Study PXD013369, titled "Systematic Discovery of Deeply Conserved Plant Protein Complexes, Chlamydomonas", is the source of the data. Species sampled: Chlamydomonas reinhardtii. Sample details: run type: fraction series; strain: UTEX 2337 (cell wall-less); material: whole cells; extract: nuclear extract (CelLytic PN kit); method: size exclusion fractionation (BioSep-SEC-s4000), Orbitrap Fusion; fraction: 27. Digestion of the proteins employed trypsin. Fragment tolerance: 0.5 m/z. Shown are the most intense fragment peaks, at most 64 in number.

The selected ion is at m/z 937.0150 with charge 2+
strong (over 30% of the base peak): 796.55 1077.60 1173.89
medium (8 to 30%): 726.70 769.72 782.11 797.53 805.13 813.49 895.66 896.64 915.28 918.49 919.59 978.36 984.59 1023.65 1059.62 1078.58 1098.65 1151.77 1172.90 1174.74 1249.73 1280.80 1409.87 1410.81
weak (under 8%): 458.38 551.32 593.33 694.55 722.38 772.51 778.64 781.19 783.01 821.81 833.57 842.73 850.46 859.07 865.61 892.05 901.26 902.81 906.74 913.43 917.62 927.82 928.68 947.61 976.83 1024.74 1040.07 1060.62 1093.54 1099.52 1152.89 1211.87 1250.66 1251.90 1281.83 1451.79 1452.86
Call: TYAKEEQQVPLQAVIR
Posterior probability: 99%
Also possible: nothing close
Mods: none
Molecular formula: C83H137N23O26
Calculated mass: 1872.0105 Da
Backbone bonds with an ion: 9 of 15
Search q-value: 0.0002
Source protein: Uncharacterized protein (CHLRE_06g280050v5, A0A2K3DPK1)
Measured neutral mass: 1872.015 Da
Fragment ions:
ion	m/z
y(4)	458.38
b(5)	593.33
a(6)	694.55
b(6)	722.38
y(13)²⁺	769.72
y(7)-H2O	778.64
y(7)	796.55
y(7) iso1	797.53
y(14)²⁺	805.13
b(7)-NH3	833.57
b(7)	850.46
y(8)	895.66
y(9)	1023.65
y(9) iso1	1024.74
b(9)-H2O	1059.62
b(9)	1077.60
b(9) iso1	1078.58
y(10)	1151.77
y(10) iso1	1152.89
y(11)	1280.80
y(11) iso1	1281.83
y(12)	1409.87
y(12) iso1	1410.81